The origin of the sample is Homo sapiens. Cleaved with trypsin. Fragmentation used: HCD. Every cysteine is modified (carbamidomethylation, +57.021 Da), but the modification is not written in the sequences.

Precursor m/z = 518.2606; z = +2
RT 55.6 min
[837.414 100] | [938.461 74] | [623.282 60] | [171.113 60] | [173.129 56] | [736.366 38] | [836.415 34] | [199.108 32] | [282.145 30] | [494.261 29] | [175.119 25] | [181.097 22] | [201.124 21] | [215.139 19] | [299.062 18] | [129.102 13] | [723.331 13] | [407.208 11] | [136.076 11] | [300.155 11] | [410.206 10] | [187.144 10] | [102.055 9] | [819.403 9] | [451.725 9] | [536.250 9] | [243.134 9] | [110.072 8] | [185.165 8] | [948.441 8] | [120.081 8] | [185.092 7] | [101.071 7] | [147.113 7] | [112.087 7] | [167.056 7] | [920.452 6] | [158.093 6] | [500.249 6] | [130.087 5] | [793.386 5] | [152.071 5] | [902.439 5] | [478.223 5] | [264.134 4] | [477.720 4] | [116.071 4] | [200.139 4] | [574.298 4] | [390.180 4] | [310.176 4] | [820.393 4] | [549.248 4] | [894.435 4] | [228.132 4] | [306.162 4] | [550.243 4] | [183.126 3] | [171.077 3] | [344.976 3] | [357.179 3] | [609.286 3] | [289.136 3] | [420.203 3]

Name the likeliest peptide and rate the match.
* PTTLSETMR (confidence 0.99)

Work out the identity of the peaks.
175.119 is y1, 306.162 is y2, 407.208 is y3, 536.250 is y4, 623.282 is y5, 736.366 is y6, 837.414 is y7, 938.461 is y8, 199.108 is b2, 300.155 is b3, 158.093 is y1-NH3, 289.136 is y2-NH3, 390.180 is y3-NH3, 819.403 is y7-H2O, 820.393 is y7-NH3, 410.206 is y7-H2O 2+, 920.452 is y8-H2O, 181.097 is b2-H2O, 282.145 is b3-H2O, 171.113 is a2, 173.129 is int(LS-CO), 187.144 is int(TL-CO), 201.124 is int(LS), 215.139 is int(TL), 102.055 is imm. E, 112.087 is imm. R-NH3

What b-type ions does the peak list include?
b2 and b3.

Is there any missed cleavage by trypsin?
No site was missed.